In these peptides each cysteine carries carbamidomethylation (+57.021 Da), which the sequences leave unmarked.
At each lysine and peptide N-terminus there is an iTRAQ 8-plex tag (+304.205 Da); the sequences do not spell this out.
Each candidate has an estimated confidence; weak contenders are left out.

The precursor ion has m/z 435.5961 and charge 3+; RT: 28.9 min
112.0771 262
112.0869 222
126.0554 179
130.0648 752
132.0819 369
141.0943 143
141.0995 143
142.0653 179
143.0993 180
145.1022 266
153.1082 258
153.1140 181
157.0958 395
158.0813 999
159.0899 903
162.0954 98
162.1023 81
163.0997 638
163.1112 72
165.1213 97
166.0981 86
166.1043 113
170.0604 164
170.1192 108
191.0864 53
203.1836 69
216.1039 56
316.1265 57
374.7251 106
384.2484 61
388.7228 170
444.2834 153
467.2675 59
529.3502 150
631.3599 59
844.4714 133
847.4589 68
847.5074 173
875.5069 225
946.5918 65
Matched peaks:
529.35  y5
844.47  y7
388.72  b3^2+
875.51  b4
847.51  a4
112.09  Imm-R-NH3
159.09  Imm-W
Hits:
- RWEVAALR (0.90)
PTMs: only the fixed ones; Formula: C52[13C]7H97N18[15N]O14; Monoisotopic mass: 1303.7668 Da; Precursor mass error: -0.2 ppm; Explained intensity: 23%; Cleavages seen: 3 of 7; Protein: Cytochrome b-c1 complex subunit 2, mitochondrial (Uqcrc2, Q9DB77); Species: Mus musculus; Measured neutral mass: 1303.766 Da; Order not shown by the fragments: W2-E3, A5-R8

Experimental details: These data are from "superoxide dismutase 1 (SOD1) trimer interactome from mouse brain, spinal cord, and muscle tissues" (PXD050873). Species of origin: Mus musculus. Conditions of this sample: genotype: wild type; material: skeletal muscle; extract: bead-bound proteins from SOD1 pull-down. Digestion was done with trypsin. Data acquired on 5800 TOF/TOF.